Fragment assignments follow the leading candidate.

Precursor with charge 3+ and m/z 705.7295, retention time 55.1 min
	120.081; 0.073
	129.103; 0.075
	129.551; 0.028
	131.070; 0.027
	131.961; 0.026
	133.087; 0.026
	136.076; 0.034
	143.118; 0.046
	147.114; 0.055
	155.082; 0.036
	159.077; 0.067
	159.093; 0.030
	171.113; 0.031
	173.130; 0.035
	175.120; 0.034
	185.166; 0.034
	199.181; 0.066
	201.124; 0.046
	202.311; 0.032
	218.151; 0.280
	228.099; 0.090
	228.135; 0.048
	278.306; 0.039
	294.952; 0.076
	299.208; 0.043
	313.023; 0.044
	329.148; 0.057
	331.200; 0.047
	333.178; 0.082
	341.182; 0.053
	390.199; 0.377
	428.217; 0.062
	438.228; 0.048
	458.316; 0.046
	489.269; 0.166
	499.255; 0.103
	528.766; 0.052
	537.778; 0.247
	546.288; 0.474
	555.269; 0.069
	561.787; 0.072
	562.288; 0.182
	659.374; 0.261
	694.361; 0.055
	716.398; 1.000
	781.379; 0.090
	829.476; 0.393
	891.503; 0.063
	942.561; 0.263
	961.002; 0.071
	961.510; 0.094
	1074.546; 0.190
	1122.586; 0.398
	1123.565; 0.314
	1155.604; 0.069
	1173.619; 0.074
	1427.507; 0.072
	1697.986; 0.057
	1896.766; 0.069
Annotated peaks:
* 129.103 = y1-H2O
* 143.118 = int(AV-CO)
* 147.114 = y1
* 159.077 = b2
* 171.113 = int(AV)
* 201.124 = y2-NH3
* 218.151 = y2
* 228.099 = b3-H2O
* 228.135 = int(GIG)
* 329.148 = int(GVGN(+0.98))
* 333.178 = y3
* 341.182 = b4-H2O
* 390.199 = y4
* 428.217 = b5-H2O
* 489.269 = y5
* 546.288 = y6
* 659.374 = y7
* 716.398 = y8
* 829.476 = y9
* 942.561 = y10
* 1074.546 = b12
* 1155.604 = b13-H2O
* 1173.619 = b13
Rank 1: ASSLSGSLATQAVLLGIGVGN(+0.98)AK (almost certain, 99%)
Modifications: deamidation on N21; Molecular formula: C91H159N25O32; Precursor error: +4.0 ppm; Share of listed intensity explained: 60%; Bonds covered: 12 of 22; Source protein: RUS family member 1 (RUSF1, Q96GQ5); Organism: Homo sapiens

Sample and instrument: The origin of the sample is Homo sapiens. Note that fragmentation was by HCD.